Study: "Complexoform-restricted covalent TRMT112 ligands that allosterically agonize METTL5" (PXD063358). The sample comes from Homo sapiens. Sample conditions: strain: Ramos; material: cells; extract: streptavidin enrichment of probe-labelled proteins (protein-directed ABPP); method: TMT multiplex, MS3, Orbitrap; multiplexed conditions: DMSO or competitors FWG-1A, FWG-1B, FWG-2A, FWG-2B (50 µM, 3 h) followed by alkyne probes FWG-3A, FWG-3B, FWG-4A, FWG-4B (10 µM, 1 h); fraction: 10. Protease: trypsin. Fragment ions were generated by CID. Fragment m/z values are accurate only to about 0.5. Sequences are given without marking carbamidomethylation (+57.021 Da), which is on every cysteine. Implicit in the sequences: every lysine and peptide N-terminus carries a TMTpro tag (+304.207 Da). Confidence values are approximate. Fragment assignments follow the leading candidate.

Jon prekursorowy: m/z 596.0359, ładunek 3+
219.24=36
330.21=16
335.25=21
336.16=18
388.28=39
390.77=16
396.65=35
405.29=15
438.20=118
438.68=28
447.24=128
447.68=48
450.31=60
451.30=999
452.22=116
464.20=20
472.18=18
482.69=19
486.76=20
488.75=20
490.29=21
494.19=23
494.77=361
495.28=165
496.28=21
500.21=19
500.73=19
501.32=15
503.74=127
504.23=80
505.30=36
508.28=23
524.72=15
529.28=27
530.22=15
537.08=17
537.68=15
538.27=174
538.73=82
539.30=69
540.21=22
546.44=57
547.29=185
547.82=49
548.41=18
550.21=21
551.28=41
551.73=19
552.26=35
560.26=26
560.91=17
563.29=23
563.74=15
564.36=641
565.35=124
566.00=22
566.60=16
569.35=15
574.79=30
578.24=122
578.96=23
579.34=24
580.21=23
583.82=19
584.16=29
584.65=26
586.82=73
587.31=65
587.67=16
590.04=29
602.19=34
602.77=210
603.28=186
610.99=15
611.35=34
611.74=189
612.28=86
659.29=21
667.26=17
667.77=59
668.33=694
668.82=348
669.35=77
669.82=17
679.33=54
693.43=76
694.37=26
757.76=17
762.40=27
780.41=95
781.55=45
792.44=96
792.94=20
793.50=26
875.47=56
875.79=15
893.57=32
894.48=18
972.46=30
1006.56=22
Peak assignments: y1 451.30, y2 564.36, y3 693.43, y4 780.41, b3 679.33, b4 792.44, b6 1006.56, b6^2 503.74, b8^2 611.74, b9^2 668.33, y4-18 762.40, b2-17 563.29, b6-18^2 494.77, b7-18^2 538.27, b8-18^2 602.77, b5-18^2 or y5-18^2 438.20, y5^2 or b5^2 447.24, b7^2 or y2-17 547.29, y1 isotope 452.22, y2 isotope 565.35, y3 isotope 694.37, y4 isotope 781.55
Proposed peptide: QFVLTLSELK, probability 98%
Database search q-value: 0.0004
Protein match: DNA-directed RNA polymerase III subunit RPC5 (POLR3E, Q9NVU0)
Protein's organism: Homo sapiens
Measured neutral mass: 1785.086 Da
Stretches of unproven order: Q1-V3, T5-L6